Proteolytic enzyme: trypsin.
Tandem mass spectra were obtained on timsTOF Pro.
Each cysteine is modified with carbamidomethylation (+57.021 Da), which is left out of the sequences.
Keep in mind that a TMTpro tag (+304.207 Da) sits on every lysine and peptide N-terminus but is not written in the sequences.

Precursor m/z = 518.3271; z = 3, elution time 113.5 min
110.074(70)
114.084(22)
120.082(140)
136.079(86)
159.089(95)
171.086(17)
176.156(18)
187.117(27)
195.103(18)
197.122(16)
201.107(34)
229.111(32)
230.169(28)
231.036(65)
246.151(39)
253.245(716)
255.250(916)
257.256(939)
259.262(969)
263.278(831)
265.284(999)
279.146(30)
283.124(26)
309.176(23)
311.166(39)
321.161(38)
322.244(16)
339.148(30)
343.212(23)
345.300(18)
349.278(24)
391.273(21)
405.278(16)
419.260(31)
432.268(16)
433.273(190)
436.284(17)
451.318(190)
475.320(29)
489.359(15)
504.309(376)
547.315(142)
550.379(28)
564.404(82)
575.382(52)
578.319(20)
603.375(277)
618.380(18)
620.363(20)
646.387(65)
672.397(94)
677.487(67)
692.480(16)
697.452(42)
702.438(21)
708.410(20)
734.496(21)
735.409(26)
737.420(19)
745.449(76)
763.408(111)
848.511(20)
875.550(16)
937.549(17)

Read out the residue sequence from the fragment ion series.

Precursor (3+) at m/z 518.3271: neutral mass 1551.959 Da.

Start at 19.018 (water plus a proton) and follow the y series from the C-terminus:
y1 451.318: +432.300 = K(+304.21)
y2 564.404: +113.086 = L/I
y3 677.487: +113.083 = L/I
The whole peptide (MH+) lies 875.48 above the last y ion, matching an unassigned stretch

b series, read from the N-terminus, beginning at a proton (1.007):
b1 433.273: +432.266 = Q with the terminal +304.21
b2 504.309: +71.036 = A
b3 603.375: +99.066 = V
b4 763.408: +160.033 = C(+57.02)

Joining the ladders at b 763.408 and y 677.487: 113.08 = L/I

Match = QAVCILIK, mass (calc.) = 1551.967 Da. Note that the steps do not separate L from I.

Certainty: 99%
Ions assigned: {"405.278": "a1", "433.273": "b1", "451.318": "y1", "504.309": "b2", "564.404": "y2", "575.382": "a3", "603.375": "b3", "677.487": "y3", "735.409": "a4", "763.408": "b4"}